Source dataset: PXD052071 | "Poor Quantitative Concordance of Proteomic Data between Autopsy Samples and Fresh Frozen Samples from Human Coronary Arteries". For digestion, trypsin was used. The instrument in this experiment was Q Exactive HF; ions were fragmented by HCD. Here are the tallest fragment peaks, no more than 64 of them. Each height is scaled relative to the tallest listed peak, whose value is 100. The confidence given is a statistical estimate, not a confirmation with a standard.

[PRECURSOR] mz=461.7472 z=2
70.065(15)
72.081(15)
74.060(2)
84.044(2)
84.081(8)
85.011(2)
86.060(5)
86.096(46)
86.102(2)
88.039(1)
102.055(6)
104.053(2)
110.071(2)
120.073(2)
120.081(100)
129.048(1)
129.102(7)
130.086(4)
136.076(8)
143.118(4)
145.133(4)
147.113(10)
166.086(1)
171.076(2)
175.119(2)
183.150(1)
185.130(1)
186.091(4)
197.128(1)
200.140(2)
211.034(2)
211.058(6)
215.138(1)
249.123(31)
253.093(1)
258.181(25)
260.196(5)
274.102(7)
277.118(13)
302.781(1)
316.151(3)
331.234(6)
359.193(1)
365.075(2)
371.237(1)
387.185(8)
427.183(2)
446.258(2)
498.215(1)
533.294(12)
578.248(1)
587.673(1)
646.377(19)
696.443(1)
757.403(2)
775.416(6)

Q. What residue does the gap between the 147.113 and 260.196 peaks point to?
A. Gap: 113.083 | Match: leucine or isoleucine (L/I) | Residue mass: 113.084

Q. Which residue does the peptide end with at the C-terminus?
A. K (lysine).

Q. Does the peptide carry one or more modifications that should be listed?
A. No reportable modification.

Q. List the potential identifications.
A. FEISDALK
Assignment confidence: very strong, 99%

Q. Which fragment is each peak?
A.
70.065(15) ?
72.081(15) ?
74.060(2) ?
84.044(2) imm(E-H2O)
84.081(8) imm(K-NH3)
85.011(2) ?
86.060(5) ?
86.096(46) imm(L/I)
86.102(2) ?
88.039(1) imm(D)
102.055(6) imm(E)
104.053(2) ?
110.071(2) ?
120.073(2) ?
120.081(100) imm(F)
129.048(1) ?
129.102(7) y1-H2O
130.086(4) y1-NH3
136.076(8) ?
143.118(4) ?
145.133(4) ?
147.113(10) y1
166.086(1) ?
171.076(2) ?
175.119(2) ?
183.150(1) ?
185.130(1) AL internal
186.091(4) ?
197.128(1) ?
200.140(2) ?
211.034(2) ?
211.058(6) ?
215.138(1) ?
249.123(31) a2
253.093(1) ?
258.181(25) ?
260.196(5) y2
274.102(7) SDA internal
277.118(13) b2
302.781(1) ?
316.151(3) ISD internal
331.234(6) y3
359.193(1) ?
365.075(2) ?
371.237(1) ?
387.185(8) ISDA internal
427.183(2) ?
446.258(2) y4
498.215(1) ?
533.294(12) y5
578.248(1) ?
587.673(1) ?
646.377(19) y6
696.443(1) ?
757.403(2) y7-H2O
775.416(6) y7

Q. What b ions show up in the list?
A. b2.